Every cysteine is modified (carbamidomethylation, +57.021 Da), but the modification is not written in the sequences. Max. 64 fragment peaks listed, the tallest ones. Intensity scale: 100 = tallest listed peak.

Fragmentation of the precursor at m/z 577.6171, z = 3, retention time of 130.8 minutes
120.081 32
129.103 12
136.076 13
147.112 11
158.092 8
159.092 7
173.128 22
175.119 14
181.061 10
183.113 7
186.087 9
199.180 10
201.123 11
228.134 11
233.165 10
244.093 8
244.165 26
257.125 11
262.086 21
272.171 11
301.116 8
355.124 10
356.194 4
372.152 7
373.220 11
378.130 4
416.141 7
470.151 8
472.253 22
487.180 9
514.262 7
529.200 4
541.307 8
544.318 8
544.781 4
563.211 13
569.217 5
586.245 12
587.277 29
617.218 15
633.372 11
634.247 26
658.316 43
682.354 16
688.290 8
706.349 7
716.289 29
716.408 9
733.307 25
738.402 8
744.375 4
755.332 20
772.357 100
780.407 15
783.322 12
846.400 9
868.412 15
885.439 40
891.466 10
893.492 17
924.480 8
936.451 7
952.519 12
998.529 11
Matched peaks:
y1 +K: 147.112
y2 +P: 244.165
y4 +NN: 472.253
y5 +D: 587.277
y6 +A: 658.316
y7 +N: 772.357
y8 +I: 885.439
y9 +I: 998.529
b3 +FDD: 378.130
b5 +NA: 563.211
b6 +A: 634.247
b7 +V: 733.307
b8 +I: 846.400
y1-H2O: 129.103
y7-NH3: 755.332
y8-NH3: 868.412
b6-NH3: 617.218
b7-NH3: 716.289
int. NA-CO: 158.092
int. NA: 186.087
int. IN: 228.134
int. NAA: 257.125
int. DNA: 301.116
int. NAAV: 356.194
int. DNAA: 372.152
int. DDNA: 416.141
imm. F: 120.081
Candidate peptides:
#1 FDDNAAVIINADNNPK 99%
Elemental formula: C74H115N21O27
Calculated mass: 1729.8271 Da
Share of listed intensity explained: 59%
Bonds covered: 11 of 15
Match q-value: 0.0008
Neutral mass: 1729.829 Da
Order taken from the database: F1-D3, N4-A5

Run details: Sample details: organism: Synechococcus; treatment: cyanophage infection. The proteins had been digested by trypsin. Acquisition: HCD on Q Exactive.